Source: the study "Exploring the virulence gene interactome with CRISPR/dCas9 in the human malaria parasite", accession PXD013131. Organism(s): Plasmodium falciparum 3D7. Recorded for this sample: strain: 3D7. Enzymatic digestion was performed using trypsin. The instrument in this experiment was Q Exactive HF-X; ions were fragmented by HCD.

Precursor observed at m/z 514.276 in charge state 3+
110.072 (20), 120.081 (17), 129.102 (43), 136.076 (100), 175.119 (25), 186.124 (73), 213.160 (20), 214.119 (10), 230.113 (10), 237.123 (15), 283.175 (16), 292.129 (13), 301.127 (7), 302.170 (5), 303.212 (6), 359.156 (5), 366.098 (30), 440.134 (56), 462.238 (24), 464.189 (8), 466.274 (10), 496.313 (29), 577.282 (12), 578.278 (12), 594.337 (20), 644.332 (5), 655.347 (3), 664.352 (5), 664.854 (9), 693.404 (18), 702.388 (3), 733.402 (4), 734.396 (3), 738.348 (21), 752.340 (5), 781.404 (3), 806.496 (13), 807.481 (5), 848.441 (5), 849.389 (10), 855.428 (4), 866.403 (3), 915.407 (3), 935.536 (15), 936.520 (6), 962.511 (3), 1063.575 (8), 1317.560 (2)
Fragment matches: 136.076 [imm. Y]; 175.119 [y1]; 186.124 [a2]; 213.160 [int. LV]; 214.119 [b2]; 230.113 [int. TQ]; 292.129 [int. QY]; 303.212 [y2]; 359.156 [int. TQE]; 466.274 [y3]; 594.337 [y4]; 655.347 [y10-H2O(2+)]; 664.352 [y10(2+)]; 693.404 [y5]; 806.496 [y6]; 935.536 [y7]; 1063.575 [y8]
Likeliest peptide: NVYTQELVQYKR 99%
Molecular formula: C69H109N19O21 | Theoretical neutral mass: 1539.8045 Da | Intensity explained: 48% | Bonds covered: 9 of 11 | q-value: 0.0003 | Protein: Uncharacterized protein (PF3D7_0113200, B9ZSJ1) | Position in protein: 544-555 | Neutral mass: 1539.806 Da | Residues whose order the peaks leave open: N1-V2, Y3-T4